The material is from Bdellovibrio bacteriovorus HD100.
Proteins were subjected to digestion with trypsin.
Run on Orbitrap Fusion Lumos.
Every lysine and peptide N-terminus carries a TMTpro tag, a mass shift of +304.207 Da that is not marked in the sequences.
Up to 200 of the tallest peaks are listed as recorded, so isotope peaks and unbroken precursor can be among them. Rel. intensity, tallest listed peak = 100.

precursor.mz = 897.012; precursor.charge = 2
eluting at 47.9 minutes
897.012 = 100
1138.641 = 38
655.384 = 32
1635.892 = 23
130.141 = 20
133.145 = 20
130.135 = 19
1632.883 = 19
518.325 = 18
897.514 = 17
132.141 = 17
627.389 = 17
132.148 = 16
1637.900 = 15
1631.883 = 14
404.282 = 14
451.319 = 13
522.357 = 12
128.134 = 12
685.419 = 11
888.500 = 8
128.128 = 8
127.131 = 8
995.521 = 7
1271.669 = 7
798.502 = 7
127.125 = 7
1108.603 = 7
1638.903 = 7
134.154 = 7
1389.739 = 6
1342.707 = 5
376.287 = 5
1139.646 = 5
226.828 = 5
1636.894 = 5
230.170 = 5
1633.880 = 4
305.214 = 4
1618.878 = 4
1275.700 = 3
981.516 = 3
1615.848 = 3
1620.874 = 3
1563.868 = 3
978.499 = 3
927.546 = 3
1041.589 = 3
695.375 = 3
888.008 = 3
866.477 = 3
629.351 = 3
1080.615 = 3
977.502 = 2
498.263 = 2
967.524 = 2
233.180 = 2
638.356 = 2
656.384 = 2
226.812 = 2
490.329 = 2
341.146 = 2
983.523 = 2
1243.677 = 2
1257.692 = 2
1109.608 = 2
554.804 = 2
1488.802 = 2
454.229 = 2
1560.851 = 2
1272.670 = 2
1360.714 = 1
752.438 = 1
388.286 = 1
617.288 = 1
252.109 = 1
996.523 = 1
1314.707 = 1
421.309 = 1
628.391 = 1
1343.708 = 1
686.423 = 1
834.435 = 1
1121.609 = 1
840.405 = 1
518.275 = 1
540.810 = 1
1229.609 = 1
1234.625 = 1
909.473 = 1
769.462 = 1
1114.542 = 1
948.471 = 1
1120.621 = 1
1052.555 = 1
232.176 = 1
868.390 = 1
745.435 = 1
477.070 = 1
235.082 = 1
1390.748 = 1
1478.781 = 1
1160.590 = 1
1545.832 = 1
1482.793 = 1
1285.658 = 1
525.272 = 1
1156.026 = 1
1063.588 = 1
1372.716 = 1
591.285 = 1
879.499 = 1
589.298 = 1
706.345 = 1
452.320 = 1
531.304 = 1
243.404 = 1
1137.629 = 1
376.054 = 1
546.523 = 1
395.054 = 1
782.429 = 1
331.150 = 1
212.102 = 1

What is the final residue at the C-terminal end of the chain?
It is lysine (K).

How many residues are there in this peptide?
Residues: 10.

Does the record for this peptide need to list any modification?
None.

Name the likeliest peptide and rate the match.
VNHPNELYAK
Probability: 0.99

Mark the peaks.
mz,ion
127.125,reporter
127.131,reporter
128.128,reporter
128.134,reporter
130.135,reporter
130.141,reporter
132.141,reporter
132.148,reporter
133.145,reporter
134.154,reporter
212.102,internal PN
252.109,internal NH
305.214,intact tag
341.146,internal PNE
376.287,a1
404.282,b1
451.319,y1
452.320,y1 isotope
454.229,internal PNEL
490.329,a2
498.263,b6 2+
518.325,b2
522.357,y2
554.804,b7 2+
617.288,internal PNELY
627.389,a3
628.391,a3 isotope
629.351,y8-H2O 2+
638.356,y8 2+
655.384,b3
656.384,b3 isotope
685.419,y3
686.423,y3 isotope
695.375,y9 2+
752.438,b4
798.502,y4
866.477,b5
888.008,precursor-H2O 2+
888.500,precursor-NH3 2+
897.012,precursor 2+
897.514,precursor 2+ isotope
927.546,y5
967.524,a6
978.499,b6-NH3
995.521,b6
996.523,b6 isotope
1041.589,y6
1080.615,a7
1108.603,b7
1109.608,b7 isotope
1120.621,y7-H2O
1121.609,y7-NH3
1138.641,y7
1139.646,y7 isotope
1243.677,a8
1257.692,y8-H2O
1271.669,b8
1272.670,b8 isotope
1275.700,y8
1314.707,a9
1342.707,b9
1343.708,b9 isotope
1372.716,y9-NH3
1389.739,y9
1390.748,y9 isotope